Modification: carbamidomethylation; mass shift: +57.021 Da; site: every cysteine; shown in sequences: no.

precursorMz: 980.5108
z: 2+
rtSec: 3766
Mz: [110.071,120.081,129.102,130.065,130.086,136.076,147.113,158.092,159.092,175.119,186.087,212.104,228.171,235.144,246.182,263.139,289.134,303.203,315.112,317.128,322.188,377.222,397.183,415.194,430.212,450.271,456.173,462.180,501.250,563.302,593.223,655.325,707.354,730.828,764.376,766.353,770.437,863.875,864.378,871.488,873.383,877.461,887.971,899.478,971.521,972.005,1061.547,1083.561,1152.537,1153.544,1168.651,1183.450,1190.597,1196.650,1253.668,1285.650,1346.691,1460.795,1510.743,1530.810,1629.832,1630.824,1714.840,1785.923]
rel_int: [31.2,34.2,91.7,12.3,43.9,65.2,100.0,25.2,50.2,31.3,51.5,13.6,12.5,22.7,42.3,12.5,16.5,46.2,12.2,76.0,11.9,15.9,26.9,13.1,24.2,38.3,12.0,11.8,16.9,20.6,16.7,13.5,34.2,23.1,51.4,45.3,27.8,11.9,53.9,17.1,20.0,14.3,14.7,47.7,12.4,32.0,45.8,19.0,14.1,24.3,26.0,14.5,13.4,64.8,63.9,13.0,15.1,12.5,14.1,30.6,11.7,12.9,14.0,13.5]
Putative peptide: NAMIALREPSLGPCFGVK [high, 99%]
Molecular formula: C86H142N24O24S2; Intensity explained: 65%; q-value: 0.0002; Observed mass: 1959.007 Da
Labelled peaks:
immonium F: 120.081
y1-18: 129.102
y1-17: 130.086
y1: 147.113
a2: 158.092
b2: 186.087
y2-18: 228.171
y2: 246.182
a3: 289.134
y3: 303.203
int(GPC): 315.112
b3: 317.128
b4: 430.212
y4: 450.271
int(GPCF): 462.180
b5: 501.250
y6: 707.354
y7: 764.376
b7: 770.437
a8: 871.488
y8: 877.461
y16^2+: 887.971
b8: 899.478
p-17^2+: 972.005
y10: 1061.547
b10: 1083.561
a11: 1168.651
y11: 1190.597
b11: 1196.650
b12: 1253.668
y12: 1346.691
b14: 1510.743
y14: 1530.810
b16: 1714.840

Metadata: Protease: trypsin. Acquired on Orbitrap Exploris 480 with HCD.